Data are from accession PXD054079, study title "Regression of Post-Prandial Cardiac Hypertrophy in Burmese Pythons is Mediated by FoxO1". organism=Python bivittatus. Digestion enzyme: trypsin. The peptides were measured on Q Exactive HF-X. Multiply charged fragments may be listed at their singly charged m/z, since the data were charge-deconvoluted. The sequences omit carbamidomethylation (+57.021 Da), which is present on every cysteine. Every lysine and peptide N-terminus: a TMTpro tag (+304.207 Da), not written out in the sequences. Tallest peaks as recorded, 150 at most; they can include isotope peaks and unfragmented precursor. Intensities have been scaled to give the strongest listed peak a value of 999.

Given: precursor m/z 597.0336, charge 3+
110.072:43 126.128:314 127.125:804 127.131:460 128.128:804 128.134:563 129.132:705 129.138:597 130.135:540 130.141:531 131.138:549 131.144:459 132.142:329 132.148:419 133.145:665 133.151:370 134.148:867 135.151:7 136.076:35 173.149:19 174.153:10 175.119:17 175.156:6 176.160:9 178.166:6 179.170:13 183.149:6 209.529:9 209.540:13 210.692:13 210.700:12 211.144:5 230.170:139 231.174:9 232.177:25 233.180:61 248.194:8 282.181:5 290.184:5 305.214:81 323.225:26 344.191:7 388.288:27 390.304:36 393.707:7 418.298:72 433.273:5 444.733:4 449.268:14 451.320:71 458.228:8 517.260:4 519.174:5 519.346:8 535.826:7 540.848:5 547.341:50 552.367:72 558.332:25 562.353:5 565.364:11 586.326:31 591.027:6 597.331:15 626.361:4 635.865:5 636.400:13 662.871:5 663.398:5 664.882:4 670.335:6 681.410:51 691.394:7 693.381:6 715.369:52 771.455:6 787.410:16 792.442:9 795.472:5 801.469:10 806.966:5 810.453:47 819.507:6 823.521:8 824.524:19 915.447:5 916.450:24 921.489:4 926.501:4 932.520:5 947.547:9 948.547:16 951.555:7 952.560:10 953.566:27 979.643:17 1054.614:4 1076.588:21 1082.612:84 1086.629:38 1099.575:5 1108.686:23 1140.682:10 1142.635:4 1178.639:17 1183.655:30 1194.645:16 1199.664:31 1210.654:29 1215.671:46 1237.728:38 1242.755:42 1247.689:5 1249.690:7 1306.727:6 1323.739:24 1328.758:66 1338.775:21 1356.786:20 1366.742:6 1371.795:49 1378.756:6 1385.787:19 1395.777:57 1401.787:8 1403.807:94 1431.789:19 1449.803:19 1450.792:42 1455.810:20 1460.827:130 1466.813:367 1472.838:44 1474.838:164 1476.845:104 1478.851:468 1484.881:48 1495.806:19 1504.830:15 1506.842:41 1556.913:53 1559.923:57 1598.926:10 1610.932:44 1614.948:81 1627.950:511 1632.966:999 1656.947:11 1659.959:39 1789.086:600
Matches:
1. LEKEETK, 90%
Chemical formula: C61[13C]21H140N12[15N]6O24 | Cleavages seen: 6 of 6 | Order not fixed by the main ion series: none
Assigned peaks: 126.128 [reporter] | 127.125 [reporter] | 127.131 [reporter] | 128.128 [reporter] | 128.134 [reporter] | 129.132 [reporter] | 129.138 [reporter] | 130.135 [reporter] | 130.141 [reporter] | 131.138 [reporter] | 131.144 [reporter] | 132.142 [reporter] | 132.148 [reporter] | 133.145 [reporter] | 133.151 [reporter] | 134.148 [reporter] | 135.151 [reporter] | 305.214 [whole tag] | 390.304 [a1] | 418.298 [b1] | 451.320 [y1] | 519.346 [a2] | 547.341 [b2] | 552.367 [y2] | 591.027 [prec-H2O+++] | 663.398 [y3-H2O] | 681.410 [y3] | 792.442 [y4-H2O] | 810.453 [y4] | 979.643 [b3] | 1108.686 [b4] | 1237.728 [b5] | 1242.755 [y5] | 1338.775 [b6] | 1371.795 [y6] | 1789.086 [prec]